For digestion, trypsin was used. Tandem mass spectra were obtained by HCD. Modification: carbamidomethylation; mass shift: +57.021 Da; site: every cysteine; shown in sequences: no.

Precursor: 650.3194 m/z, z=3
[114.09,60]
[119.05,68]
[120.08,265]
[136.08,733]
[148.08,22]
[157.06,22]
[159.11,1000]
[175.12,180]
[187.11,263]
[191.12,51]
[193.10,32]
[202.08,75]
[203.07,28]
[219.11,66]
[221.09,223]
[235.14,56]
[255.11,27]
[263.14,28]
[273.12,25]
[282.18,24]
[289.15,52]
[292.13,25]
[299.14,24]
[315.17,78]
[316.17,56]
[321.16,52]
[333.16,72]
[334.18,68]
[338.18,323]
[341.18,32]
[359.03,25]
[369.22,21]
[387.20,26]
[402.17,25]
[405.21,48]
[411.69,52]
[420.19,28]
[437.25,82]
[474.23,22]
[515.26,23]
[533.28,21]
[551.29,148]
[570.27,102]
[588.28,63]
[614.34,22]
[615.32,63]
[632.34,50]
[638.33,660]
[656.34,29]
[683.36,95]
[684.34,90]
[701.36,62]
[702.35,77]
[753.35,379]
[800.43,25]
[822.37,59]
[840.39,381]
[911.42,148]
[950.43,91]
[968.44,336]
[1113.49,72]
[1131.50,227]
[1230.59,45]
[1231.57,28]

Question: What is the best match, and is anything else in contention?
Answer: SVFANSLVYGASDSNVYR - 99%

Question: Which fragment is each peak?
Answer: imm F at 120.08; imm Y at 136.08; a2 at 159.11; y1 at 175.12; b2 at 187.11; FA-CO internal at 191.12; YG-CO internal at 193.10; NS internal at 202.08; SD internal at 203.07; FA internal at 219.11; YG internal at 221.09; VY-CO internal at 235.14; ANS-H2O internal at 255.11; VY internal at 263.14; ANS internal at 273.12; YGA internal at 292.13; NSL internal at 315.17; b3-H2O at 316.17; y2-NH3 at 321.16; FAN internal at 333.16; b3 at 334.18; y2 at 338.18; b4-H2O at 387.20; b4 at 405.21; y7-H2O 2+ at 411.69; FANS internal at 420.19; y3 at 437.25; y4 at 551.29; b6-H2O at 588.28; y5 at 638.33; b7-H2O at 701.36; b7-NH3 at 702.35; y6 at 753.35; b8-H2O at 800.43; y7-H2O at 822.37; y7 at 840.39; y8 at 911.42; y9-H2O at 950.43; y9 at 968.44; y10-H2O at 1113.49; y10 at 1131.50; y11 at 1230.59

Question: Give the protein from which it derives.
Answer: Growth hormone variant (GH2, P01242), residues 121 to 138.

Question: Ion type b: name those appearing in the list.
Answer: b2, b3 and b4.

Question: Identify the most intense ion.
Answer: Ion: a2. m/z: 159.11. Corresponds to the first 2 residues (SV), charge 1+, minus CO.

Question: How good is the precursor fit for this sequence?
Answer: Theoretical m/z 650.3182; mass error +1.9 ppm.